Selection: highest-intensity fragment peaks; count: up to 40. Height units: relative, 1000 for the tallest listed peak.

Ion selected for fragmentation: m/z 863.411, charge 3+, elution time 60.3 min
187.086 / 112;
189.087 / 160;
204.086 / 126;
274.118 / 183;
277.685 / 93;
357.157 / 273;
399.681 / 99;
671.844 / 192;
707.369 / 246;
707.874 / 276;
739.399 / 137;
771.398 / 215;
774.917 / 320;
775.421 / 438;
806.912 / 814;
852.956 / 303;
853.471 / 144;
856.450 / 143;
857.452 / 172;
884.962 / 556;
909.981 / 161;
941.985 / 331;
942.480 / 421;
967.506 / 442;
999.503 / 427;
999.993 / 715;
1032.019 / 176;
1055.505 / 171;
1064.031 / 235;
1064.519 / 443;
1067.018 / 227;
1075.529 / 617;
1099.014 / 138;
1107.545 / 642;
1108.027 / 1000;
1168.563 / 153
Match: TSWSEDNGVAQAGM[Oxidation]RPQPLAATER (prob. 90%)
Formula: C107H170N34O39S; Intensity explained: 64%; Protein's organism: Ramazzottius varieornatus
Annotation: b2 (189.087) | int(SW) (274.118) | b3-18 (357.157) | y12^2 (671.844) | y13^2 (707.369) | y13^2+i (707.874) | y14-64^2 (739.399) | y14^2 (771.398) | y15-64^2 (774.917) | y15-64^2+i (775.421) | y15^2 (806.912) | y16^2 (856.450) | y17^2 (884.962) | y18-64^2 (909.981) | y18^2 (941.985) | y18^2+i (942.480) | y19^2 (999.503) | y20-64^2 (1032.019) | y20-17^2 (1055.505) | y20^2 (1064.031) | y21-64^2 (1075.529) | y21-17^2 (1099.014) | y21^2 (1107.545)

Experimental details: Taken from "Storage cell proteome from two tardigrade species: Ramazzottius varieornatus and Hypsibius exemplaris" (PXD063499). Species in the dataset: Ramazzottius varieornatus and Hypsibius exemplaris. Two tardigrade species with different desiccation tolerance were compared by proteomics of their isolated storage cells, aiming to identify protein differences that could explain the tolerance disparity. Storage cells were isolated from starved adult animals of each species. Sample conditions: material: storage cells; treatment: starved 48 h. The proteins were cleaved with trypsin. The fragmentation method was HCD, and the measurements were made on Orbitrap Exploris 480.